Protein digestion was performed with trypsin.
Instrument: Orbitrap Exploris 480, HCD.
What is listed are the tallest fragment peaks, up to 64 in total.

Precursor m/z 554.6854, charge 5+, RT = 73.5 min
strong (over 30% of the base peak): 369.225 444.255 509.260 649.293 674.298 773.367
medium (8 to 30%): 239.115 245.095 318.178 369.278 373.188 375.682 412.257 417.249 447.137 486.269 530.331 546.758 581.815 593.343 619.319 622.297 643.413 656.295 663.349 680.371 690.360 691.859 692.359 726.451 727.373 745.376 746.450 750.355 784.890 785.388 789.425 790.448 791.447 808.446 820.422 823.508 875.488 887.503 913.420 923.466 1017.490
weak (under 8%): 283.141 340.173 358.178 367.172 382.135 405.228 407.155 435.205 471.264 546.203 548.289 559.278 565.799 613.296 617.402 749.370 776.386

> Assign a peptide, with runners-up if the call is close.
{"THQKPIIQSEYGADAIPGIHEDPPR": "high, 99%"}

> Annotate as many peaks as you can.
b2 at 239.115 | b3 at 367.172 | y3 at 369.225 | y6++ at 375.682 | internal HED at 382.135 | internal PGIH at 405.228 | internal YGAD at 407.155 | y9++ at 509.260 | y10++ at 565.799 | b10++ at 581.815 | y5 at 613.296 | internal PGIHED at 649.293 | b11++ at 663.349 | b12++ at 691.859 | b12++ isotope at 692.359 | b13++ at 727.373 | y6 at 750.355 | b14++ at 784.890 | b14++ isotope at 785.388